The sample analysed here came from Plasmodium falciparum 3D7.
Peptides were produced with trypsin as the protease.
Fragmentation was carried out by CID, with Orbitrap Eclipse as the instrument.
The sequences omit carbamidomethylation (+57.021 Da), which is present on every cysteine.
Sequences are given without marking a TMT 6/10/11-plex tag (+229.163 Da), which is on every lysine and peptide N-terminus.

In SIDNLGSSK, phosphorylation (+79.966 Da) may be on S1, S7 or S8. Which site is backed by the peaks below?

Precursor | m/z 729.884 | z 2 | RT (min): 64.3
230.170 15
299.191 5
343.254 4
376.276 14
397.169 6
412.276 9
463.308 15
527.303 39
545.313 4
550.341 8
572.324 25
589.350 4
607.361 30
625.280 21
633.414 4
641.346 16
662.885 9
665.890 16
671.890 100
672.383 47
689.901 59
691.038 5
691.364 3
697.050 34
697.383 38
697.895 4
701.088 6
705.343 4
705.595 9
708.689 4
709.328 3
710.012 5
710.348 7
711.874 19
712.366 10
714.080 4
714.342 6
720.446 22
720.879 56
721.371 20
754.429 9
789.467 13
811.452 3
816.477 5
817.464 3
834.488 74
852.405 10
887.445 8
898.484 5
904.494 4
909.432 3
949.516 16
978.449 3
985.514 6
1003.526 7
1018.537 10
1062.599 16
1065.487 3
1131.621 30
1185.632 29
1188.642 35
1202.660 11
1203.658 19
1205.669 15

The site is S1, that is, S(ph)IDNLGSSK. Fits S1, not S7: y4 at 607.361, y5 at 720.446 and y6 at 834.488. The ion evidence from y4 at 607.361, y5 at 720.446 and y6 at 834.488 matches a modified S1 and not a modification on S8.

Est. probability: 99%
Assigned peaks: 834.488 y6; 720.879 precursor-H2O^2; 527.303 b3-H3PO4; 607.361 y4; 720.446 y5; 625.280 b3; 721.371 precursor-NH3^2; 641.346 b4-H3PO4; 949.516 y7; 1062.599 y8; 463.308 y2; 230.170 tag ion; 376.276 y1; 852.405 b5; 412.276 b2-H3PO4; 754.429 b5-H3PO4; 550.341 y3; 985.514 b8-H3PO4; 397.169 b1; 898.484 b7-H3PO4; 816.477 y6-H2O; 589.350 y4-H2O; 811.452 b6-H3PO4; 978.449 b7-H2O; 909.432 b6; 817.464 y6-NH3; 1065.487 b8-H2O